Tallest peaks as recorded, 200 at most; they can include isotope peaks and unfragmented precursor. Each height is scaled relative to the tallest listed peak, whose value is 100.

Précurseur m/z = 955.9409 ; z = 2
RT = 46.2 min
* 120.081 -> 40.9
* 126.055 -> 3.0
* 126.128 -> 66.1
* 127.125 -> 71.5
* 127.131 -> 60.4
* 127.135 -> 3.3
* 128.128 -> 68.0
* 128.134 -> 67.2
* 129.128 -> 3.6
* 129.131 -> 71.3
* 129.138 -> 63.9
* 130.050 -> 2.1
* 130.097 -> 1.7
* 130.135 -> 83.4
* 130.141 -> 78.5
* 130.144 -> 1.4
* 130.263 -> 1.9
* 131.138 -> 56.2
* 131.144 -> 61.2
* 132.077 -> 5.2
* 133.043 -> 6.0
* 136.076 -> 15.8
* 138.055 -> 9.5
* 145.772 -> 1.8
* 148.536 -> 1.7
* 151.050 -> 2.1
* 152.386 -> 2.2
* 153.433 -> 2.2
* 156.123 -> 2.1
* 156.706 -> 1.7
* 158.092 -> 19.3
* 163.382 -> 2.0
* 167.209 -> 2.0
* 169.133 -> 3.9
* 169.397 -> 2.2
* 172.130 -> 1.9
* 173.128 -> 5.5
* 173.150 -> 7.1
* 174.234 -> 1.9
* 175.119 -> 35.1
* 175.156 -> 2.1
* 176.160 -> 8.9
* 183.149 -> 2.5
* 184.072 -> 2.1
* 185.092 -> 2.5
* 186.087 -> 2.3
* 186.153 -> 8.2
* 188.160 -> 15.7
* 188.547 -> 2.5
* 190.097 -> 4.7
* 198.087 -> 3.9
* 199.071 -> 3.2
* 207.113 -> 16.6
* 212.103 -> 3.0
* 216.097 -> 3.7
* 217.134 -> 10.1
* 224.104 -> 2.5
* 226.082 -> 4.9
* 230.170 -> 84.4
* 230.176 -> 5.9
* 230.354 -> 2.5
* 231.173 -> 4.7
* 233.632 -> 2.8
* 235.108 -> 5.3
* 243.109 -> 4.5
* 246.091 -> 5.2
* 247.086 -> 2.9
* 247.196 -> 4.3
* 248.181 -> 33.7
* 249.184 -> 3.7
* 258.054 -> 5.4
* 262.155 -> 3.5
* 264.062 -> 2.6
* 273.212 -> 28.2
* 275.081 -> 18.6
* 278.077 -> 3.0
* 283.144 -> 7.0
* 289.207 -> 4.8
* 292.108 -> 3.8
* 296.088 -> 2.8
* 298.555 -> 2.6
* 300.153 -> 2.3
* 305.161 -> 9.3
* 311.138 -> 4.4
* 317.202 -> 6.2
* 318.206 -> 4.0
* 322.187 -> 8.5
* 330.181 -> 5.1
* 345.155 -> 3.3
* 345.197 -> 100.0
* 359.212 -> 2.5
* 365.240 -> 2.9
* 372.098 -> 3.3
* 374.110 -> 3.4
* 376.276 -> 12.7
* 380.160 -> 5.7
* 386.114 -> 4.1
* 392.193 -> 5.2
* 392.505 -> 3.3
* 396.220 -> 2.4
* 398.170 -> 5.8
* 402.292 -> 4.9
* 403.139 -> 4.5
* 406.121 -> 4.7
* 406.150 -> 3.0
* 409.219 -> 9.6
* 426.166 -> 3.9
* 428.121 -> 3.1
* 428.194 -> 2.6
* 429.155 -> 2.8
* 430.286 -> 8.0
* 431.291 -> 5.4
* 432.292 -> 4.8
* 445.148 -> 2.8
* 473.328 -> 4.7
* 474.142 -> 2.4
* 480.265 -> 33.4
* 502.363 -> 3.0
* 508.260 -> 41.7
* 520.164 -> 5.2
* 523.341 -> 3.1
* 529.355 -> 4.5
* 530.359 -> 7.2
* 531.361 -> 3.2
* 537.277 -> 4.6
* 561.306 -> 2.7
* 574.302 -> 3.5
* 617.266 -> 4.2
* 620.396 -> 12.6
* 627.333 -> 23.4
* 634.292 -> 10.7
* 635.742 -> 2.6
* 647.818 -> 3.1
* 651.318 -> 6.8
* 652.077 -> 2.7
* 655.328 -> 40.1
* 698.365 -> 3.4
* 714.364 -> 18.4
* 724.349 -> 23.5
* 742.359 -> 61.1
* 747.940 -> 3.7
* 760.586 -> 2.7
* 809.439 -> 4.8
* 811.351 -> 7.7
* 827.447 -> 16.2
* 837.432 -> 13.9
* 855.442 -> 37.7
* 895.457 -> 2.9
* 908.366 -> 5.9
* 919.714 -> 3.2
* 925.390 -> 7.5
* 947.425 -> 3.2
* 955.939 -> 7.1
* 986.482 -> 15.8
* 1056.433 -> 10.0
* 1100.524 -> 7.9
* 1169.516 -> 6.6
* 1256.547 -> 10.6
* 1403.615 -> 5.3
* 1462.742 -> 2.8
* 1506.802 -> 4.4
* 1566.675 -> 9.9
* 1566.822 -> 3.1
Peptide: (+229.16)-DYFSLMNC(+57.02)NQSFR (confidence 0.99)
Mods: a TMT 6/10/11-plex tag on the N-terminus and carbamidomethylation on C8
Share of listed intensity explained: 79%
Backbone bonds with an ion: 12 of 12
Source protein: HscB mitochondrial iron-sulfur cluster co-chaperone (Hscb, A0A8I6A2K9)
Precursor neutral mass: 1909.867 Da
Order not fixed by the main ion series: none
Identified fragments:
345.20  b(1)
230.17  tag ion
130.14  reporter ion
130.14  reporter ion
127.13  reporter ion
129.13  reporter ion
128.13  reporter ion
128.13  reporter ion
126.13  reporter ion
129.14  reporter ion
131.14  reporter ion
742.36  b(4)
127.13  reporter ion
131.14  reporter ion
508.26  b(2)
120.08  imm(F)
655.33  b(3)
855.44  b(5)
175.12  y(1)
480.27  a(2)
724.35  b(4)-18
627.33  a(3)
158.09  y(1)-17
275.08  NC(+57.02) internal
714.36  a(4)
207.11  FS-28 internal
827.45  a(5)
136.08  imm(Y)
986.48  b(6)
837.43  b(5)-18
634.29  y(5)-17
1256.55  y(10)
1056.43  y(8)
1566.68  y(12)
409.22  y(3)
305.16  y(2)-17
322.19  y(2)
1100.52  b(7)
811.35  y(6)
925.39  y(7)
955.94  p^2
283.14  YF-28 internal
651.32  y(5)
1169.52  y(9)
317.20  a(1)
133.04  imm(C(cam))
908.37  y(7)-17
398.17  YFS internal
380.16  YFS-18 internal
235.11  FS internal
1403.62  y(11)
520.16  MNC(+57.02)N internal
246.09  MN internal
392.19  y(3)-17
231.17  tag ion iso1
406.12  MNC(+57.02) internal
537.28  y(4)
403.14  C(+57.02)NQ internal
243.11  NQ internal
311.14  YF internal
198.09  QS-18 internal
216.10  QS internal
129.13  reporter ion
127.14  reporter ion
947.43  p-17^2
247.09  NC(+57.02)-28 internal
130.14  reporter ion

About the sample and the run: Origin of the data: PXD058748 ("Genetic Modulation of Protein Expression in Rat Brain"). The sample was obtained from Rattus norvegicus. Recorded for this sample: material: whole brain. Proteins were subjected to digestion with trypsin. Instrument used: Orbitrap Fusion. Fragmentation used: HCD.